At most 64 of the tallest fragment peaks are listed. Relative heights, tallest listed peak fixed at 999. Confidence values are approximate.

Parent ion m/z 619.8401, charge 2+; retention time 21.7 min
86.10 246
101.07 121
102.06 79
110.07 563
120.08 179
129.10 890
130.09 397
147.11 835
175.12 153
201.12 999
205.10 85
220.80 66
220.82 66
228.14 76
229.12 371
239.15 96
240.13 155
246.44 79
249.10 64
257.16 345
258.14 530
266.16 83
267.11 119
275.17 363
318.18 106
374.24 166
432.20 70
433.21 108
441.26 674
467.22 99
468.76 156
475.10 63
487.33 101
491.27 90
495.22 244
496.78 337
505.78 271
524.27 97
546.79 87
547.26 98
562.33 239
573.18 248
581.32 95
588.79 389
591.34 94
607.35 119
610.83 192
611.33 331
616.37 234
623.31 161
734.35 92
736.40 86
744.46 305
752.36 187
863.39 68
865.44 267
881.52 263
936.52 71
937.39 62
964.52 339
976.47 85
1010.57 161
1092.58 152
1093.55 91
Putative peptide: DIEHKELVQK 99%
Chemical formula: C54H91N15O18
Theoretical neutral mass: 1237.6667 Da
Mass error: -0.8 ppm
Intensity explained: 79%
Bonds covered: 9 of 9
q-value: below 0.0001
Source protein: Golgin subfamily A member 4 (GOLGA4, Q13439)
Protein's organism: Homo sapiens
Order not shown by the fragments: none
Fragment ions:
86.10 246 Imm-L/I
101.07 121 Imm-Q
102.06 79 Imm-E
110.07 563 Imm-H
120.08 179 none
129.10 890 y(1)-H2O
130.09 397 y(1)-NH3
147.11 835 y(1)
175.12 153 none
201.12 999 a(2)
205.10 85 none
220.80 66 none
220.82 66 none
228.14 76 internal VQ
229.12 371 b(2)
239.15 96 none
240.13 155 none
246.44 79 none
249.10 64 internal EH-H2O
257.16 345 y(2)-H2O
258.14 530 y(2)-NH3
266.16 83 internal HK
267.11 119 internal EH
275.17 363 y(2)
318.18 106 none
374.24 166 y(3)
432.20 70 none
433.21 108 none
441.26 674 y(7)++
467.22 99 a(4)
468.76 156 none
475.10 63 none
487.33 101 y(4)
491.27 90 none
495.22 244 b(4)
496.78 337 y(8)-H2O++
505.78 271 y(8)++
524.27 97 none
546.79 87 b(9)++
547.26 98 none
562.33 239 y(9)++
573.18 248 none
581.32 95 none
588.79 389 none
591.34 94 none
607.35 119 none
610.83 192 precursor-H2O++
611.33 331 precursor-NH3++
616.37 234 y(5)
623.31 161 b(5)
734.35 92 b(6)-H2O
736.40 86 none
744.46 305 y(6)
752.36 187 b(6)
863.39 68 none
865.44 267 b(7)
881.52 263 y(7)
936.52 71 a(8)
937.39 62 none
964.52 339 b(8)
976.47 85 none
1010.57 161 y(8)
1092.58 152 b(9)
1093.55 91 none

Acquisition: In terms of species, the sample is from Homo sapiens. Sample conditions: strain: HEK293; material: cell lysate; extract: GFP-Trap affinity pull-down. Proteins were cut into peptides with trypsin. How were the spectra acquired? On Q Exactive HF-X, using HCD.